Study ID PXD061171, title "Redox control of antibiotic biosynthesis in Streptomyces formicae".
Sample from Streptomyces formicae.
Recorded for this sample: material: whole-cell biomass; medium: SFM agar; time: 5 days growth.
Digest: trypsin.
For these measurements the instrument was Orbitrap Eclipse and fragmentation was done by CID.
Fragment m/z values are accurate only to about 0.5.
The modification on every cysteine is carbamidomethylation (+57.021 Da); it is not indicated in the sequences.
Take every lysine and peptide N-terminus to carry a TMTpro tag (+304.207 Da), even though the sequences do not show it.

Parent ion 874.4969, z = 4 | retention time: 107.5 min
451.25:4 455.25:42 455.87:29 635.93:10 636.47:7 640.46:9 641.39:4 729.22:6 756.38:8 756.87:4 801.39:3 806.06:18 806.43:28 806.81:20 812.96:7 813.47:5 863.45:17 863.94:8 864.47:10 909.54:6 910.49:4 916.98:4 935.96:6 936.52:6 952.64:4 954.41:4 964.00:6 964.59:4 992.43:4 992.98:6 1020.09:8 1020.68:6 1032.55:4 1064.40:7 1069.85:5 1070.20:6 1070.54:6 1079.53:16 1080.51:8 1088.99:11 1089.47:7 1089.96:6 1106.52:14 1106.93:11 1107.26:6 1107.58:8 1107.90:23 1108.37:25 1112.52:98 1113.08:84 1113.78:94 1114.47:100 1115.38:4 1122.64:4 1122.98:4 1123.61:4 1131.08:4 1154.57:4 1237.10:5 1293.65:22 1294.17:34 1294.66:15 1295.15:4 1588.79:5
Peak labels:
y8^2 or y4-NH3: 455.25
y11^2: 635.93
y6: 640.46
y6 M+1: 641.39
y13^2: 729.22
y19^3: 806.43
b6: 863.45
y8: 909.54
y8 M+1: 910.49
y17^2: 935.96
b7: 964.59
b14^2: 1020.09
b8: 1079.53
b8 M+1: 1080.51
b26^3: 1107.90
b16^2: 1113.08
b19^2: 1294.17
Hits:
1. GTATIDTDKIETAIGEVFDLRPAAIIR, probability 99%
Intensity explained: 33% | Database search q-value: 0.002 | From protein: S-adenosylmethionine synthase (metK, A0A291Q450) | Residues the ladder does not order: G1-D6, K9-I10, E11-I14, G15-E16, V17-D19, L20-R21, P22-I26